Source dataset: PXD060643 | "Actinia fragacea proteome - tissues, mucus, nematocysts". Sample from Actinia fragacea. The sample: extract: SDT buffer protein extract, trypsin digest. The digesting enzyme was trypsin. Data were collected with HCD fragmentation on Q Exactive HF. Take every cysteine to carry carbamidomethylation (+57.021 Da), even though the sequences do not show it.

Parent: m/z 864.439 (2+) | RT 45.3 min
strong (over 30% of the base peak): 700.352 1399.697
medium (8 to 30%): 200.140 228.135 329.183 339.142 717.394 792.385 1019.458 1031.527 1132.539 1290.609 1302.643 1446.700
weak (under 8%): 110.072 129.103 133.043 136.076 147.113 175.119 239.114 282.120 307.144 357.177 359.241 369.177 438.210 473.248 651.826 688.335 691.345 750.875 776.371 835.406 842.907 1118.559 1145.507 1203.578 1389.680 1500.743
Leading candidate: NITPPSSPVFGGTPGSGR
Estimated confidence: very high
Mods: none
Elemental formula: C75H118N22O25
Explained intensity: 59%
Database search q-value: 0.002
Protein: Lamin-A-like isoform X2 (LOC116306100, A0A6P8IXY5)
Protein positions: 396-413
Measured neutral mass: 1726.863 Da
Specificity: one end was not made by the enzyme
Matched peaks: y1 at 175.119; a2 at 200.140; b2 at 228.135; b3 at 329.183; PPSS internal at 369.177; y5 at 473.248; y14 2+ at 651.826; y8 at 688.335; y15-H2O 2+ at 691.345; y15 2+ at 700.352; y16 2+ at 750.875; y9 at 835.406; y11 at 1031.527; y12 at 1118.559; y14 at 1302.643; y15 at 1399.697; y16 at 1500.743